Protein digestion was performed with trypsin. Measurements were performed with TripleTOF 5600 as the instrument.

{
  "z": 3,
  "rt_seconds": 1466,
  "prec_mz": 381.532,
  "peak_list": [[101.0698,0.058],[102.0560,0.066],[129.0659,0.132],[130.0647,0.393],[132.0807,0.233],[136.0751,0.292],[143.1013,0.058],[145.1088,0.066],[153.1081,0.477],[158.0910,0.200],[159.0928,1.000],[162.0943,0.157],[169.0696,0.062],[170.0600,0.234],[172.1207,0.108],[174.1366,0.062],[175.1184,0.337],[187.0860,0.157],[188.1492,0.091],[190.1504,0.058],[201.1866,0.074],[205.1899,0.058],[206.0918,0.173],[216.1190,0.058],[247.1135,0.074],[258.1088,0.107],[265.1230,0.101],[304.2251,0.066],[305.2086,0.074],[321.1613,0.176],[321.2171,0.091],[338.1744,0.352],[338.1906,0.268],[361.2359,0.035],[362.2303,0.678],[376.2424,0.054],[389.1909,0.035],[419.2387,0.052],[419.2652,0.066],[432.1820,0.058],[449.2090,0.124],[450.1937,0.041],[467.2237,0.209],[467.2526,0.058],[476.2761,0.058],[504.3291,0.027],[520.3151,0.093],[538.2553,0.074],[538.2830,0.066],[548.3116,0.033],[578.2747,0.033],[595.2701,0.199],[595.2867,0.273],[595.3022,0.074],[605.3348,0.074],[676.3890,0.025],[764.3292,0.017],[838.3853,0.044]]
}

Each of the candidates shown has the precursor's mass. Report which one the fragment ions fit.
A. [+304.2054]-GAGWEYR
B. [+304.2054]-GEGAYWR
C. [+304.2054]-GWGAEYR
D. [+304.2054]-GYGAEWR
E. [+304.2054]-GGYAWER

C. Count of matched b and y ions: 3 for A, 3 for B, 7 for C, 2 for D and 2 for E.

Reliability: firm, 99%
Explained peaks:
m/z 175.1184: y1 +R
m/z 467.2237: y3 +EY
m/z 538.2553: y4 +A
m/z 595.2867: y5 +G
m/z 362.2303: b1 +[+304.2054]-G
m/z 548.3116: b2 +W
m/z 605.3348: b3 +G
m/z 158.0910: y1-NH3
m/z 321.1613: y2-NH3
m/z 449.2090: y3-H2O
m/z 450.1937: y3-NH3
m/z 764.3292: y6-NH3
m/z 520.3151: a2
m/z 101.0698: int GA-CO
m/z 129.0659: int GA
m/z 258.1088: int GAE
m/z 102.0560: imm. E
m/z 136.0751: imm. Y
m/z 159.0928: imm. W